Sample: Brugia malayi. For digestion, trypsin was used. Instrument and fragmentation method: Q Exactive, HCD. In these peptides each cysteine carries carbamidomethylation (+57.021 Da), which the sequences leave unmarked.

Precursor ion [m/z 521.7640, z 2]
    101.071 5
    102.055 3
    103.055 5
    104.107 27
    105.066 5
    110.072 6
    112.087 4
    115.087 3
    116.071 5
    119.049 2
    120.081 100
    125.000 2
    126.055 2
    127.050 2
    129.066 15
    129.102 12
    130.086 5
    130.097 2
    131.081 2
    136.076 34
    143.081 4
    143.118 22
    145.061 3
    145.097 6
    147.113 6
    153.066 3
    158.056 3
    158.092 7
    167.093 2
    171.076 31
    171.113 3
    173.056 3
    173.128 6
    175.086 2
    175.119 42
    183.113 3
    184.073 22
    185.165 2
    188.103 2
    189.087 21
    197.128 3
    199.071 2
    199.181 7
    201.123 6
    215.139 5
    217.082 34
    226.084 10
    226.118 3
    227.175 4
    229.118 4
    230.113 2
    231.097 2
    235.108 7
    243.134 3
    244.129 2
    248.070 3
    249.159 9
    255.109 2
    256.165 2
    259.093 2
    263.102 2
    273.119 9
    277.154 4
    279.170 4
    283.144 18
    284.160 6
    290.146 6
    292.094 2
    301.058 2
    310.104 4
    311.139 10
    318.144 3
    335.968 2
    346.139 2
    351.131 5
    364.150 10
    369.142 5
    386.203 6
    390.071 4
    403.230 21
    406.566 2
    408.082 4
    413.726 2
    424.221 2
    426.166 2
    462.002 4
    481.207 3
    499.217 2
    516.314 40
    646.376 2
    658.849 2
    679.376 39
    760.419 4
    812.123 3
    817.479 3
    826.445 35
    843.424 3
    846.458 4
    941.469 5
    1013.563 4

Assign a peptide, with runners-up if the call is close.
TDFYILDR
ID confidence: very high

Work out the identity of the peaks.
imm. R-NH3 = 112.087 | imm. F = 120.081 | imm. Y = 136.076 | y1-NH3 = 158.092 | y1 = 175.119 | a2 = 189.087 | b2-H2O = 199.071 | IL-CO internal = 199.181 | LD-CO internal = 201.123 | b2 = 217.082 | IL internal = 227.175 | LD internal = 229.118 | DF-CO internal = 235.108 | YI-CO internal = 249.159 | DF internal = 263.102 | y2-NH3 = 273.119 | YI internal = 277.154 | FY-CO internal = 283.144 | y2 = 290.146 | FY internal = 311.139 | b3-H2O = 346.139 | b3 = 364.150 | y3-NH3 = 386.203 | y3 = 403.230 | y6^2 = 413.726 | FYI internal = 424.221 | DFY internal = 426.166 | y4 = 516.314 | y5 = 679.376 | y6 = 826.445 | y7 = 941.469

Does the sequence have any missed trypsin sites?
Missed cleavages: none.

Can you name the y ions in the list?
y1, y2, y3, y4, y5, y6 and y7.